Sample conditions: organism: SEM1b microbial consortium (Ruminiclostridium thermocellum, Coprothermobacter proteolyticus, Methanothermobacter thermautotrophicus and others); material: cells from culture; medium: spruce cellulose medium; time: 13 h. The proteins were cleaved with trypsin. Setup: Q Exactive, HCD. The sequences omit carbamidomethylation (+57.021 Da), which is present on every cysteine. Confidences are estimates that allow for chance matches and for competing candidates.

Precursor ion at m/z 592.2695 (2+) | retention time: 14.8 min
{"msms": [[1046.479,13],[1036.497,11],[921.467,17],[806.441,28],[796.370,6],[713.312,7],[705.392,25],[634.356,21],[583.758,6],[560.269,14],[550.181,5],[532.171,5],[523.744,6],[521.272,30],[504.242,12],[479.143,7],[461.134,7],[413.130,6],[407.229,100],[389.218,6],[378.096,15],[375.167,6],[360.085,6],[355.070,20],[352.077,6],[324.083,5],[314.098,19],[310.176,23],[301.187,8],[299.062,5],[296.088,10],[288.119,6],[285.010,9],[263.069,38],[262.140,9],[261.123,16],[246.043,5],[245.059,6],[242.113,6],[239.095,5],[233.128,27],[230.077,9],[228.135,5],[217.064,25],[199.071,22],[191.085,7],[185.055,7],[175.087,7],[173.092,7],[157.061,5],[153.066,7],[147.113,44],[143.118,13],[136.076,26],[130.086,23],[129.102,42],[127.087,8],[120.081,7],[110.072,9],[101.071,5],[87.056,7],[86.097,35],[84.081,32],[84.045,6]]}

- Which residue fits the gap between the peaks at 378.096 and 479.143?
  The match is threonine (T): gap 101.047, residue mass 101.048.

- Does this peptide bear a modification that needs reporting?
  Modified: yes (oxidation on M1).

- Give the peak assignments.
    84.081 immonium K-NH3
  86.097 immonium L/I
  87.056 immonium N
  129.102 y1-H2O
  130.086 y1-NH3
  136.076 immonium Y
  147.113 y1
  173.092 internal-TA
  199.071 b2-CH4SO
  228.135 internal-LN
  233.128 internal-PY-CO
  245.059 b2-H2O
  261.123 internal-PY
  263.069 b2
  288.119 internal-DTA
  310.176 y2
  314.098 b3-CH4SO
  360.085 b3-H2O
  375.167 internal-NPY
  378.096 b3
  389.218 y3-H2O
  407.229 y3
  461.134 b4-H2O
  479.143 b4
  504.242 y4-NH3
  521.272 y4
  532.171 b5-H2O
  550.181 b5
  560.269 precursor-CH4SO++
  583.758 precursor-NH3++
  634.356 y5
  705.392 y6
  713.312 b7-CH4SO
  806.441 y7
  921.467 y8
  1036.497 y9

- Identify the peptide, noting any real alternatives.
  M(+15.99)DDTALNPYK, 99%

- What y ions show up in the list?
  y1, y2, y3, y4, y5, y6, y7, y8 and y9.

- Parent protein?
  dCTP deaminase, dUMP-forming (dcd, A3DFH7, Acetivibrio thermocellus), residues 148 to 157.

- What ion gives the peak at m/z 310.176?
  m/z 310.176 corresponds to y2, i.e. the last 2 residues (YK), charge 1+.